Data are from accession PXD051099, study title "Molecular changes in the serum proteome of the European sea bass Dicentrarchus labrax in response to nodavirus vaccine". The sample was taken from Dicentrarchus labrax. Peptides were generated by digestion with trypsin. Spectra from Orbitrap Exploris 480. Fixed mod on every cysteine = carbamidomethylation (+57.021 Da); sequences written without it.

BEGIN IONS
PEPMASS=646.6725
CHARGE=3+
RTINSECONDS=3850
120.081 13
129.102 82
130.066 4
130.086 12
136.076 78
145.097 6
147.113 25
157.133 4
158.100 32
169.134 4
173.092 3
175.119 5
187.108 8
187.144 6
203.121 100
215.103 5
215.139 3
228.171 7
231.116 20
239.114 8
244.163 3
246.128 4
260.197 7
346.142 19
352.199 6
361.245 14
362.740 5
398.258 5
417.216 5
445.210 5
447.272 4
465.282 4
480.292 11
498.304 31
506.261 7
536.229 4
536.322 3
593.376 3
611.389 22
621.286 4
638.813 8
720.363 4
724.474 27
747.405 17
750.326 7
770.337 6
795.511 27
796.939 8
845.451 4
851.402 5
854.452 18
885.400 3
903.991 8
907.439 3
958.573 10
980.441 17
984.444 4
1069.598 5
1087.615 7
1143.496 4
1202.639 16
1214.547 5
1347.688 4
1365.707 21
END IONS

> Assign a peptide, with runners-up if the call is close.
MVDVKYDEYALIHTIK, very high, 99%

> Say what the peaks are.
129.102 [y1-H2O] | 130.086 [y1-NH3] | 136.076 [immonium Y] | 147.113 [y1] | 187.108 [int. VD-CO] | 187.144 [int. TI-CO] | 203.121 [a2] | 215.103 [int. VD] | 215.139 [int. TI] | 228.171 [int. VK] | 231.116 [b2] | 239.114 [int. HT] | 260.197 [y2] | 346.142 [b3] | 352.199 [int. IHT] | 361.245 [y3] | 362.740 [y6 2+] | 398.258 [y7 2+] | 417.216 [a4] | 445.210 [b4] | 465.282 [int. LIHT] | 480.292 [y4-H2O] | 498.304 [y4] | 506.261 [int. DVKY] | 593.376 [y5-H2O] | 611.389 [y5] | 724.474 [y6] | 747.405 [y12 2+] | 795.511 [y7] | 796.939 [y13 2+] | 845.451 [y14-H2O 2+] | 851.402 [b7] | 854.452 [y14 2+] | 903.991 [y15 2+] | 958.573 [y8] | 980.441 [b8] | 1069.598 [y9-H2O] | 1087.615 [y9] | 1143.496 [b9] | 1202.639 [y10] | 1214.547 [b10] | 1347.688 [y11-H2O] | 1365.707 [y11]